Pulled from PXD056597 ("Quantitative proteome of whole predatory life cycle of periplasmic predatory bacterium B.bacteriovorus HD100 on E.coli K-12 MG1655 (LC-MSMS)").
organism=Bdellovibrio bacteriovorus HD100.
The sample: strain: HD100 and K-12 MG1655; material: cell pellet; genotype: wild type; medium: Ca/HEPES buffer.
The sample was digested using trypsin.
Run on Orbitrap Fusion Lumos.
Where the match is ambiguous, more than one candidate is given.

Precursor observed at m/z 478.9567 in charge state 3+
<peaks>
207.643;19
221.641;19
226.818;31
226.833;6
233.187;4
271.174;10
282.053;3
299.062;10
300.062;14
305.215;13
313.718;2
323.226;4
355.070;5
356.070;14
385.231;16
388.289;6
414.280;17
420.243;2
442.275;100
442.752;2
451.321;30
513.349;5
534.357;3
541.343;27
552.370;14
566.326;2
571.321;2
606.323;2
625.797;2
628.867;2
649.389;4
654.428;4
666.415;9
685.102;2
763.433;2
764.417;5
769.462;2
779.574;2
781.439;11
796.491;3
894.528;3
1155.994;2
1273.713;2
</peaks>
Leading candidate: (tmtpro)-HVLDNTK(tmtpro)
Probability correct: 99%
Competing matches: none found
PTMs: a TMTpro tag on the N-terminus and a TMTpro tag on K7 | Calculated monoisotopic mass: 1433.8488 Da | Precursor error: -0.3 ppm | Intensity explained: 67% | Cleavages seen: 6 of 6 | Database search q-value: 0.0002 | Measured neutral mass: 1433.848 Da | Residues whose order the peaks leave open: none
Peak assignments: 451.321 = y1 +K(tmtpro); 552.370 = y2 +T; 666.415 = y3 +N; 781.439 = y4 +D; 894.528 = y5 +L; 442.275 = b1 +(tmtpro)-H; 221.641 = b1++; 541.343 = b2 +V; 271.174 = b2++; 654.428 = b3 +L; 769.462 = b4 +D; 385.231 = b4++; 534.357 = y2-H2O; 649.389 = y3-NH3; 763.433 = y4-H2O; 764.417 = y4-NH3; 414.280 = a1; 513.349 = a2; 305.215 = whole tag